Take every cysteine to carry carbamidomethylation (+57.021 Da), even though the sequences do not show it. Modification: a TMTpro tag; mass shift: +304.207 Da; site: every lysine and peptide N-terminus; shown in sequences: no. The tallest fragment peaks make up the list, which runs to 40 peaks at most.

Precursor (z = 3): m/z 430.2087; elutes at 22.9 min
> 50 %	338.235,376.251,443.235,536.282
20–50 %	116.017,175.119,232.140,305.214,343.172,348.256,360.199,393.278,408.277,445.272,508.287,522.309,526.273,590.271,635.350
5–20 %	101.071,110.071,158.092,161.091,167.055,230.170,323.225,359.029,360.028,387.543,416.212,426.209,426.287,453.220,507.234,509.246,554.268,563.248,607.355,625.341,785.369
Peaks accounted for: immonium Q at 101.071, y1-NH3 at 158.092, y1 at 175.119, y2 at 232.140, intact tag at 305.214, y3-NH3 at 343.172, a1 at 348.256, y3 at 360.199, b1 at 376.251, y4-CH4SO at 443.235, y4 at 507.234, a2 at 508.287, b2 at 536.282, y5-CH4SO at 590.271, a3 at 607.355, b3 at 635.350
Sequence: ACVM(+15.99)M(+15.99)QGR, very strong, 99%
Mods: oxidation on M4 and oxidation on M5 | Monoisotopic mass: 1287.6058 Da | Backbone bonds with an ion: 7 of 7 | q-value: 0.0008 | Protein: Purine nucleoside phosphorylase (PNP, P00491) | Position in protein: 77-84 | Observed mass: 1287.604 Da

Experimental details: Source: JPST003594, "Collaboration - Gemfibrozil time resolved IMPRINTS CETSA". The sample comes from Homo sapiens. Sample conditions: strain: PC3; fraction: 5. Digested with trypsin. Instrument = Q Exactive; fragmentation = HCD.